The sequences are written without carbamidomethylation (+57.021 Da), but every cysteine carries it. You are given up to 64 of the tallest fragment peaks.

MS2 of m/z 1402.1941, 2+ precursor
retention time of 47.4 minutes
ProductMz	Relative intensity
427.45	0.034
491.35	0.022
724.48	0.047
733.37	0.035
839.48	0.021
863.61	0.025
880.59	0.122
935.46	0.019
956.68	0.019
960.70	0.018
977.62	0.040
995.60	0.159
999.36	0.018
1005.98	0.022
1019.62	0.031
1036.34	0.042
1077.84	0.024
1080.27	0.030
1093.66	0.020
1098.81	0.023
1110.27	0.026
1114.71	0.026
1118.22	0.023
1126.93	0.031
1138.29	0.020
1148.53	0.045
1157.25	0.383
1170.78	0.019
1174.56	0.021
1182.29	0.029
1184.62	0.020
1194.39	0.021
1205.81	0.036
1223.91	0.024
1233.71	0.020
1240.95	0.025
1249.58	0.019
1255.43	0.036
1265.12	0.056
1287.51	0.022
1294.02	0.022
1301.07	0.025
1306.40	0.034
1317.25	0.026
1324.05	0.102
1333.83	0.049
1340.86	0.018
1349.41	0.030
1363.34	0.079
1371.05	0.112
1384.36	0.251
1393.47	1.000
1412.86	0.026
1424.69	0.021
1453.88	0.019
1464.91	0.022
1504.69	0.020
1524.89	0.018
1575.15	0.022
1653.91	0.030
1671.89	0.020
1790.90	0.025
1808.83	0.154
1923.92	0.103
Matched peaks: b4+ = 491.35; y6+ = 724.48; b6+ = 733.37; y7+ = 880.59; y8-H2O+ = 977.62; y8+ = 995.60; b9+ = 1019.62; y18++ = 1036.34; y9-NH3+ = 1093.66; b10-H2O+ = 1114.71; y20++ = 1157.25; b11+ = 1233.71; y22++ = 1265.12; precursor-H2O++ = 1393.47; y12-H2O+ = 1424.69; y14-H2O+ = 1653.91; y14+ = 1671.89; b16-H2O+ = 1790.90; b16+ = 1808.83; b17+ = 1923.92
Plausible peptides:
- HHTDLEASKITQGQFDDRYVLSSR	99%
Modified residues: none; Molecular formula: C120H187N37O41; Calculated monoisotopic mass: 2802.3685 Da; Matched intensity: 60%; Bonds covered: 9 of 23; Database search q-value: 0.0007; Protein match: Creatine kinase S-type, mitochondrial (CKMT2, A0A6J0TID5); Measured neutral mass: 2802.374 Da; Order taken from the database: T3-D4, L5-E6, A7-K9, Q12-D16, Y19-R24

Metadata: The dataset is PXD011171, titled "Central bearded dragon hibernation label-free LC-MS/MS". The sample comes from Pogona vitticeps. Digestion was done with trypsin. MS used: Orbitrap Fusion Lumos. The fragment scans are low resolution (about ±0.5 m/z).